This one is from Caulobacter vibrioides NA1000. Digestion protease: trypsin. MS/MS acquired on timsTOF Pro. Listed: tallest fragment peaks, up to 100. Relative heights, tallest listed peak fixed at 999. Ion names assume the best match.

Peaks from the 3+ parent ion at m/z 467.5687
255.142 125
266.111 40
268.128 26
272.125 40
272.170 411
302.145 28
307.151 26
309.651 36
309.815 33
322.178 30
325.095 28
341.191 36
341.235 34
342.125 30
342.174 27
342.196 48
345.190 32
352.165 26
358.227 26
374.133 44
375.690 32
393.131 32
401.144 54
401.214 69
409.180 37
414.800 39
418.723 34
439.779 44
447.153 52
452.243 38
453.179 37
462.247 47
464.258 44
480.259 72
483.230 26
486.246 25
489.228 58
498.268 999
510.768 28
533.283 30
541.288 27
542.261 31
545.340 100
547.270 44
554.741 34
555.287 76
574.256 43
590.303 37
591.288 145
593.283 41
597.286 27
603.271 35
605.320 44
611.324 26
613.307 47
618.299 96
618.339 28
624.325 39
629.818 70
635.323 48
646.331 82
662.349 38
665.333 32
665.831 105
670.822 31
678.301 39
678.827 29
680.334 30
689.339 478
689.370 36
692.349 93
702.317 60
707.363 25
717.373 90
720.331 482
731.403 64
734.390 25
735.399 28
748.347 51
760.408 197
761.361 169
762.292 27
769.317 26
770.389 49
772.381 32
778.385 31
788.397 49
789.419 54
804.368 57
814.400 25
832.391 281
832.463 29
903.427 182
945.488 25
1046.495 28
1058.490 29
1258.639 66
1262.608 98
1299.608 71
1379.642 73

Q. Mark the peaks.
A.
- 272.170: y2 +PR
- 401.214: y3 +E
- 498.268: y4 +P
- 307.151: y5^2+ +D
- 1258.639: y11
- 629.818: y11^2+
- 665.333: y12^2+ +A
- 689.339: b7
- 788.397: b8 +V
- 903.427: b9 +D
- 255.142: y2-17
- 480.259: y4-18
- 486.246: b5-17
- 770.389: b8-18
- 760.408: a8
- 272.125: internal GVD

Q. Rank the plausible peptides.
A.
- AAGRFEGVDPEPR, probability 99%

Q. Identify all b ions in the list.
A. b7, b8 and b9.

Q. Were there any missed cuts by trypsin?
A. 1, namely after R4.